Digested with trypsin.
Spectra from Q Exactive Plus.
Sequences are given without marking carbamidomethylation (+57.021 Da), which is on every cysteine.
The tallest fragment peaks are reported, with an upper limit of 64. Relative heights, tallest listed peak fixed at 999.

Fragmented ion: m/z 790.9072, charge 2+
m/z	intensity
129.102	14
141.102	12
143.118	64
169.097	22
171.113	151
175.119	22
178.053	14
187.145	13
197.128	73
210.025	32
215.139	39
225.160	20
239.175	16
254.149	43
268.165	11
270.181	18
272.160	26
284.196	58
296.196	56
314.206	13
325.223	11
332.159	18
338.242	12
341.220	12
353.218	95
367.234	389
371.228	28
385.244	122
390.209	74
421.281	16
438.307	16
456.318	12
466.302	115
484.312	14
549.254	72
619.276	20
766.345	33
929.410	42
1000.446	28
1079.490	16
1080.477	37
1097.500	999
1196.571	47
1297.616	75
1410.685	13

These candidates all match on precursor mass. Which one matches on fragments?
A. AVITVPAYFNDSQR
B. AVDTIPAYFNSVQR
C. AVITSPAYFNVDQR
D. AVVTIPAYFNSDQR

A
Count the b and y ions that match: 14 for A, 3 for B, 7 for C and 12 for D.

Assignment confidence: 99%
What each peak is:
* 141.102 = internal-PA-28
* 143.118 = a_2
* 169.097 = internal-PA
* 171.113 = b_2
* 175.119 = y_1
* 187.145 = internal-IT-28
* 197.128 = internal-VP
* 215.139 = internal-IT
* 268.165 = internal-VPA
* 284.196 = b_3
* 296.196 = internal-VIT-18
* 314.206 = internal-VIT
* 332.159 = internal-PAY
* 367.234 = b_4-18
* 385.244 = b_4
* 390.209 = y_3
* 456.318 = a_5
* 466.302 = b_5-18
* 484.312 = b_5
* 549.254 = y_9^2
* 619.276 = y_5
* 766.345 = y_6
* 929.410 = y_7
* 1000.446 = y_8
* 1079.490 = y_9-18
* 1080.477 = y_9-17
* 1097.500 = y_9
* 1196.571 = y_10
* 1297.616 = y_11